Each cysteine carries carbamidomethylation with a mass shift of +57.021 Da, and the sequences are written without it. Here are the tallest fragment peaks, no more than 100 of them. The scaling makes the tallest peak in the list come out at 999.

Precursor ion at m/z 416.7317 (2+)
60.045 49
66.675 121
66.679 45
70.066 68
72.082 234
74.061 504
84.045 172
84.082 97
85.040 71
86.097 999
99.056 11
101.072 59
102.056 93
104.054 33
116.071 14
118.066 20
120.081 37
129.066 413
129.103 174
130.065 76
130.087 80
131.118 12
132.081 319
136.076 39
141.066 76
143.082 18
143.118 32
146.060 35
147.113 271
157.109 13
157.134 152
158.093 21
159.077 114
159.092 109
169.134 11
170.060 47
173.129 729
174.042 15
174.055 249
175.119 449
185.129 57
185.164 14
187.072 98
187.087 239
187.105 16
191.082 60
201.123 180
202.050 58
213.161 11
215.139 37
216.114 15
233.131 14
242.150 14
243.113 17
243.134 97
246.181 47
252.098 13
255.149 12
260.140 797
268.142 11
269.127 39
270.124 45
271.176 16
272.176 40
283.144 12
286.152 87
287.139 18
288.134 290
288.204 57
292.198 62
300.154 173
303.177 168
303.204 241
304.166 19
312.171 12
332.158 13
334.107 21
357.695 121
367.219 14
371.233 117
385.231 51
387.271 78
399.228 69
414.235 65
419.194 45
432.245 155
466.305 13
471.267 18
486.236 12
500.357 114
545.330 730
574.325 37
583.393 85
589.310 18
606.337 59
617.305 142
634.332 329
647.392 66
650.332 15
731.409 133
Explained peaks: immonium V = 72.082, a1 = 74.061, immonium E-H2O = 84.045, immonium K-NH3 = 84.082, immonium L/I = 86.097, immonium E = 102.056, y1-H2O = 129.103, y1-NH3 = 130.087, y1 = 147.113, EG-CO internal = 159.077, immonium W = 159.092, EG internal = 187.072, LE-CO internal = 215.139, LE internal = 243.134, y2 = 246.181, a2 = 260.140, b2-H2O = 270.124, b2 = 288.134, LEG internal = 300.154, y3 = 303.204, y6-NH3(2+) = 357.695, y4-H2O = 414.235, y4 = 432.245, WLEG internal = 486.236, y5 = 545.330, y6 = 731.409
Possible sequences:
1) TWLEGVK - 99%
Mods: none; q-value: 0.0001; From protein: Extracellular solute-binding protein, family 1 (Pden_4447, A1BAG7)

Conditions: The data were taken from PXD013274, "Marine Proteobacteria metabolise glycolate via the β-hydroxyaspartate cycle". This one is from Paracoccus denitrificans PD1222. Experimental condition: strain: PD1222; material: cells; time: mid-exponential phase; extract: SDS lysate, tryptic peptides (SP3). Protease for the digest: trypsin. Analysis was carried out on Q Exactive.